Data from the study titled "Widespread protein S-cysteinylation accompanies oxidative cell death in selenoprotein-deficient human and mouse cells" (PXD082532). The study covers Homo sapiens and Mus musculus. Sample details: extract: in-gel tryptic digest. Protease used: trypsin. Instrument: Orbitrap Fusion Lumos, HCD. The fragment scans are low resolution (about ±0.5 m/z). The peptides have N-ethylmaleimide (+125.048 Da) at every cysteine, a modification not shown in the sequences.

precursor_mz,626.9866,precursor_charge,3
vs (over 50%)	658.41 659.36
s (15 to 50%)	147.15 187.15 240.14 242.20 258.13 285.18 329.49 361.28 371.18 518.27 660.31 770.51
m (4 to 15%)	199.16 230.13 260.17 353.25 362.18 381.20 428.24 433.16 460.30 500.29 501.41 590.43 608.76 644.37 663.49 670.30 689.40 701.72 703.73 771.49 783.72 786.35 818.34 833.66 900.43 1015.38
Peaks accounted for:
| m/z | ion |
|---|---|
| 147.15 | y1 +K |
| 260.17 | y2 +I |
| 361.28 | y3 +T |
| 460.30 | y4 +V |
| 658.41 | y6 +PT |
| 786.35 | y7 +Q |
| 900.43 | y8 +N |
| 258.13 | b2 +[Acetyl]-SQ |
| 371.18 | b3 +I |
| 518.27 | b4 +F |
| 433.16 | b8^2 |
| 242.20 | y2-H2O |
| 240.14 | b2-H2O |
| 353.25 | b3-H2O |
| 500.29 | b4-H2O |
| 689.40 | b6-NH3 |
| 230.13 | a2 |
| 362.18 | y3 13C |
| 659.36 | y6 13C |
What it could be:
#1 [Acetyl]-SQIFSTASDNQPTVTIK (confidence 0.90)
Modifications: acetylation on the N-terminus | Elemental formula: C81H131N21O30 | Bond coverage: 11 of 16 | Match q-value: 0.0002